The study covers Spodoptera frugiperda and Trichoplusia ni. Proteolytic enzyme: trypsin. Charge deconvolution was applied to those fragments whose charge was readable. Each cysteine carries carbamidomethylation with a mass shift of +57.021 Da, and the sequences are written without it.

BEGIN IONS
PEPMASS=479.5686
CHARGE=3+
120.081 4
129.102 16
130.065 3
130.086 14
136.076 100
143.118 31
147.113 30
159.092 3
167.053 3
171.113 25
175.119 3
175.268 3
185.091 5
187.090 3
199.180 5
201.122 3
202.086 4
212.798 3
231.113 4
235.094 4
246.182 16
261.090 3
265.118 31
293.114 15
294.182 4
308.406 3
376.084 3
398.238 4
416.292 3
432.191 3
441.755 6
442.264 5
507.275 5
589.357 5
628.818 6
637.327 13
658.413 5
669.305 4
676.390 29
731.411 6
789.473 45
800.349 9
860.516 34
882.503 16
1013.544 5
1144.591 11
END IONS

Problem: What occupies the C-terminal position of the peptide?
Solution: That is lysine (K).

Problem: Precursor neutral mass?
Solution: In daltons, 1435.684, from (m/z − 1.00728) × 3.

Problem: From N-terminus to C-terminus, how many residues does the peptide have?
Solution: 12 residues long.

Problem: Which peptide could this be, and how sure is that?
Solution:
1. YEMMSHELAVVK 0.99

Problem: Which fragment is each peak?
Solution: 147.11 is y1, 246.18 is y2, 416.29 is y4, 658.41 is y6, 398.24 is y7²⁺, 882.50 is y8, 441.76 is y8²⁺, 1013.54 is y9, 507.28 is y9²⁺, 1144.59 is y10, 293.11 is b2, 129.10 is y1-H2O, 130.09 is y1-NH3, 265.12 is a2, 143.12 is int AV-CO, 171.11 is int AV, 261.09 is int EM, 136.08 is immonium Y

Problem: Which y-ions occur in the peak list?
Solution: y1, y2, y4, y6, y7, y8, y9 and y10.

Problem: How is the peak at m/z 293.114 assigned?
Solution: The annotation at m/z 293.114 is b2, which stands for the first 2 residues (YE), charge 1+.